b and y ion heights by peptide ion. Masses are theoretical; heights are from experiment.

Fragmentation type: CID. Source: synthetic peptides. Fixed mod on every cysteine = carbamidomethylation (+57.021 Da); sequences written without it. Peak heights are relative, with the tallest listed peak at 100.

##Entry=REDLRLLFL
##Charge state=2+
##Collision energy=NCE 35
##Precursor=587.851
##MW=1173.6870
# m/z (Th);abundance;Annotation
1043.600;1;b8
1018.593;4;y8
896.531;3;b7
889.551;8;y7
783.447;1;b6
774.524;100;y6
670.363;1;b5
661.440;8;y5
522.303;46;b8++
514.262;7;b4
509.800;9;y8++
505.338;3;y4
448.769;21;b7++
445.279;2;y7++
401.178;96;b3
392.254;5;y3
392.227;5;b6++
387.765;1;y6++
335.685;9;b5++
331.223;1;y5++
286.151;5;b2
279.170;9;y2
END

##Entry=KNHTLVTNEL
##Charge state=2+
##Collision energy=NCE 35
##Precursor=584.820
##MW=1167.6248
# m/z (Th);abundance;Annotation
1040.537;2;y9
1037.537;4;b9
926.494;3;y8
908.495;9;b8
794.452;10;b7
789.435;4;y7
693.404;43;b6
688.388;3;y6
594.336;9;b5
575.304;100;y5
519.272;56;b9++
481.252;4;b4
476.235;23;y4
380.204;7;b3
375.187;6;y3
347.206;1;b6++
261.145;5;y2
243.145;15;b2
END

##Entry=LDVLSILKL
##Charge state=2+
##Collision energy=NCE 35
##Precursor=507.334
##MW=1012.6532
# m/z (Th);abundance;Annotation
900.576;11;y8
882.566;57;b8
785.549;62;y7
754.471;76;b7
686.481;55;y6
641.387;36;b6
573.397;78;y5
528.303;18;b5
486.365;17;y4
450.792;2;y8++
441.787;100;b8++
393.278;6;y7++
373.281;17;y3
343.744;1;y6++
328.187;44;b3
260.197;29;y2
229.118;32;b2
END

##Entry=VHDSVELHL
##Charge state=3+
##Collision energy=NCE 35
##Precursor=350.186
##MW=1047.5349
# m/z (Th);abundance;Annotation
780.389;1;b7
697.388;1;y6
667.305;1;b6
610.356;1;y5
538.262;16;b5
511.287;100;y4
475.241;1;y8++
459.227;4;b8++
439.194;20;b4
406.711;1;y7++
390.698;1;b7++
382.245;34;y3
352.162;1;b3
334.156;20;b6++
305.682;2;y5++
269.635;37;b5++
256.147;41;y4++
237.135;2;b2
220.100;18;b4++
191.626;1;y3++
176.584;1;b3++
135.084;1;y2++
132.102;1;y1
119.071;1;b2++
END

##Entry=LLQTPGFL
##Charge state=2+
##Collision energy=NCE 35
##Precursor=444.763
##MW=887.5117
# m/z (Th);abundance;Annotation
775.435;6;y7
757.424;28;b7
662.351;2;y6
610.356;5;b6
553.334;1;b5
534.292;47;y5
456.282;53;b4
433.245;100;y4
355.234;36;b3
336.192;2;y3
279.170;3;y2
227.175;37;b2
132.102;4;y1
END